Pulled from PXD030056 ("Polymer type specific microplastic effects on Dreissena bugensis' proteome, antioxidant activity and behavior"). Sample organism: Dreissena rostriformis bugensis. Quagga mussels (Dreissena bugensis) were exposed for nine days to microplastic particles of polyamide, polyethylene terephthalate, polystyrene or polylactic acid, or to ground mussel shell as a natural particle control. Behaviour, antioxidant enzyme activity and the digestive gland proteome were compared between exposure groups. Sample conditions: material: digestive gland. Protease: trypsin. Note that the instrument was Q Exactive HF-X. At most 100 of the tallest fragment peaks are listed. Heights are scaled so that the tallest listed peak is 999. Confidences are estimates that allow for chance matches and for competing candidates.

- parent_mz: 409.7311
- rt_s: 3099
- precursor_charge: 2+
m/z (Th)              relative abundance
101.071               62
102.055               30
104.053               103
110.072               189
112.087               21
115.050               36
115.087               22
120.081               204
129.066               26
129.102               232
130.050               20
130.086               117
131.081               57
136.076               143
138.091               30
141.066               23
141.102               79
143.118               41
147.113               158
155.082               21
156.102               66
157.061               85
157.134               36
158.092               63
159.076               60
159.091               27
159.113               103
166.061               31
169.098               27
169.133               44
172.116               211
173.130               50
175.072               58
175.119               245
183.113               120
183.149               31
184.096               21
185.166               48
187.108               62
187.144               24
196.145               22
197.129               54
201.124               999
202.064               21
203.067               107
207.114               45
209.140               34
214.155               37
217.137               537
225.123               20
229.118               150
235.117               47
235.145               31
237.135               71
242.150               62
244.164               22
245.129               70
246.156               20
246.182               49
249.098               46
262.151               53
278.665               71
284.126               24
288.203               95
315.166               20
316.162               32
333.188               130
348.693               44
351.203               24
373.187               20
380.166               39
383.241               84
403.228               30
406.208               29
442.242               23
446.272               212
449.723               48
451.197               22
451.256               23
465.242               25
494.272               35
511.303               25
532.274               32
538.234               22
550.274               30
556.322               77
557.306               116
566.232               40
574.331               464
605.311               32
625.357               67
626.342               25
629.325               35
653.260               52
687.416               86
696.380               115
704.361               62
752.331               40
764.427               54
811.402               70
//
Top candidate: MIQIASR
Confidence: confident
Competing matches: none close
Chemical formula: C34H63N11O10S
Calculated mass: 817.4480 Da
Matched intensity: 30%
Backbone bonds with an ion: 6 of 6
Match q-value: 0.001
Protein match: FAD-binding PCMH-type domain-containing protein (DPMN_056899, A0A9D4HU16)
Residues the ladder does not order: none
Fragment matches: y1 175.12 | y2 262.15 | y3 333.19 | y4 446.27 | y5 574.33 | y6 687.42 | b2 245.13 | b3 373.19 | b5 557.31 | y1-17 158.09 | y3-17 316.16 | y5-18 556.32 | y5-18^2 278.67 | a2 217.14 | Q immonium 101.07 | M immonium 104.05 | R-17 immonium 112.09